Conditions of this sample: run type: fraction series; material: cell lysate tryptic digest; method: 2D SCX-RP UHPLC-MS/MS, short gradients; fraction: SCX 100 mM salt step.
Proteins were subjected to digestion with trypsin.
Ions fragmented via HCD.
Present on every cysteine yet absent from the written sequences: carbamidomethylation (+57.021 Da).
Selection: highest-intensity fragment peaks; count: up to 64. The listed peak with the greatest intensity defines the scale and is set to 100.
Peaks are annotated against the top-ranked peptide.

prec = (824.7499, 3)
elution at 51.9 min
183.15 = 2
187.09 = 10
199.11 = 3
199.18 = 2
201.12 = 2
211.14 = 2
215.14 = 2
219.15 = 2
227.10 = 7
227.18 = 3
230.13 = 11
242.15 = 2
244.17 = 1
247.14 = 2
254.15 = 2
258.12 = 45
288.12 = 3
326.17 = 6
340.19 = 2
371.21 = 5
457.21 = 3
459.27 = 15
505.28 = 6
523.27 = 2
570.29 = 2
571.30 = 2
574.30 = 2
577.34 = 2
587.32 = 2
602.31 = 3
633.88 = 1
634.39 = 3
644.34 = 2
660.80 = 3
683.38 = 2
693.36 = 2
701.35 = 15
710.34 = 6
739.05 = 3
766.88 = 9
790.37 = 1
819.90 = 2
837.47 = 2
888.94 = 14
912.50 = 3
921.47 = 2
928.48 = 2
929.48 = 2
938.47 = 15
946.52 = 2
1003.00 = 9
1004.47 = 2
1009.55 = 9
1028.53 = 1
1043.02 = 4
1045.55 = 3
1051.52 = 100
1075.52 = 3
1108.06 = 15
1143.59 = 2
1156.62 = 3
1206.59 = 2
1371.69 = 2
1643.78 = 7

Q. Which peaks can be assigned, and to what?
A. 183.15 = internal LP-CO, 199.11 = internal PE-CO, 199.18 = internal IL-CO, 211.14 = internal LP, 227.10 = internal PE, 227.18 = internal IL, 230.13 = a2, 258.12 = b2, 326.17 = internal PEV, 340.19 = internal LPE, 371.21 = b3, 457.21 = internal PEVM, 459.27 = y4, 523.27 = y9++, 574.30 = y5, 660.80 = y11++, 683.38 = internal PEVMIL, 701.35 = y18+++, 710.34 = y12++, 739.05 = y19+++, 766.88 = y13++, 790.37 = y7, 888.94 = y15++, 929.48 = y16-H2O++, 938.47 = y16++, 1003.00 = y17++, 1043.02 = y18-NH3++, 1051.52 = y18++, 1108.06 = y19++

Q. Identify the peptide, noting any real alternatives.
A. AWLPEVMILVCDRVSEDGINR
Probability: 0.99
Other candidates: none